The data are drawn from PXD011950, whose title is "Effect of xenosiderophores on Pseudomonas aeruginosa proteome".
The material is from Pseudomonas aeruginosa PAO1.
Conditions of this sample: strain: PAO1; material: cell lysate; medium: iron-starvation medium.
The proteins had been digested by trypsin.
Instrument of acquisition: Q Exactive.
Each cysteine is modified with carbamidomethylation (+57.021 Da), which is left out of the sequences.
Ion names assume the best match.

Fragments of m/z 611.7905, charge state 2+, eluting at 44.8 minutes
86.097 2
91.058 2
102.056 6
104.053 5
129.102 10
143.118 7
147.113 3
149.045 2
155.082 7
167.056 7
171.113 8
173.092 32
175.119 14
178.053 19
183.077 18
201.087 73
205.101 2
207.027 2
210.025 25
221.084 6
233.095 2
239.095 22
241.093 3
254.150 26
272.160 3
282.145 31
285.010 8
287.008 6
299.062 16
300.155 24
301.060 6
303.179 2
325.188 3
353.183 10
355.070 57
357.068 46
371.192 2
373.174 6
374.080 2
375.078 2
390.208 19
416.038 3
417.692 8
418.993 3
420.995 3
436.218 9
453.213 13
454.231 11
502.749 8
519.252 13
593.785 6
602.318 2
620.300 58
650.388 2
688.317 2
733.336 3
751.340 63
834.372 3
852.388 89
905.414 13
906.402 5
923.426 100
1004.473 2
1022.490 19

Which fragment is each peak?
923.426 y8 | 852.388 y7 | 201.087 b2 | 751.340 y6 | 620.300 y5 | 173.092 a2 | 282.145 b3-H2O | 300.155 b3 | 390.208 y3 | 1022.490 y9 | 183.077 b2-H2O | 175.119 y1 | 453.213 y8-H2O²⁺ | 519.252 y4 | 905.414 y8-H2O | 454.231 b5-H2O | 353.183 b4-H2O | 171.113 AV internal | 417.692 y7-H2O²⁺ | 502.749 y9-H2O²⁺ | 143.118 AV-CO internal | 102.056 a1 | 906.402 y8-NH3 | 104.053 imm(M) | 272.160 a3 | 733.336 y6-H2O | 834.372 y7-H2O | 303.179 y2 | 233.095 TM internal | 205.101 TM-CO internal | 371.192 b4

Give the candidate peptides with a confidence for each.
EAVATMTESQR
Posterior probability: 99%